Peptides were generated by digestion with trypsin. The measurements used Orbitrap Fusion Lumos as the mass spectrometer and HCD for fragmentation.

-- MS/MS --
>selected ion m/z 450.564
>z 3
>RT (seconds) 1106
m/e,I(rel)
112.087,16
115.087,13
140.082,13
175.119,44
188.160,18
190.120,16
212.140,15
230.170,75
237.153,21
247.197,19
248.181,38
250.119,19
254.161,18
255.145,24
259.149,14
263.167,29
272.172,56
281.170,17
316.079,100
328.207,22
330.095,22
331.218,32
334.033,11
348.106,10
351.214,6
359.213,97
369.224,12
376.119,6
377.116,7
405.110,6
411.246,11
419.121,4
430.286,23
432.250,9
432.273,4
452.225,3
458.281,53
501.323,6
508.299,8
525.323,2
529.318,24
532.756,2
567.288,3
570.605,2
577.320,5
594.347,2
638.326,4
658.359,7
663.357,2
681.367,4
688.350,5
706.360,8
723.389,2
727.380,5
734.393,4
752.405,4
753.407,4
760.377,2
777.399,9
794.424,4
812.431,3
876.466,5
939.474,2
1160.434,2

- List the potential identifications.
  [TMT6plex]-EVAES[Phospho]PRPR [99%]

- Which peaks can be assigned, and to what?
  112.087 (imm(R-NH3)), 175.119 (y1+), 230.170 (cleaved tag), 254.161 (y2-H2O+), 255.145 (y2-NH3+), 263.167 (y4++), 272.172 (y2+), 331.218 (a1+), 351.214 (internal PRP), 359.213 (b1+), 411.246 (y3-NH3+), 430.286 (a2+), 458.281 (b2+), 501.323 (a3+), 508.299 (y4-NH3+), 525.323 (y4+), 529.318 (b3+), 594.347 (y5-H3PO4+), 658.359 (b4+), 723.389 (y6-H3PO4+), 727.380 (b5-H3PO4+), 794.424 (y7-H3PO4+)

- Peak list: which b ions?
  b1, b2, b3 and b4.

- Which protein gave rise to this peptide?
  Pleckstrin homology-like domain family B member 1 (PHLDB1, Q86UU1), residues 485 to 493.

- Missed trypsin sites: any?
  The peptide contains none.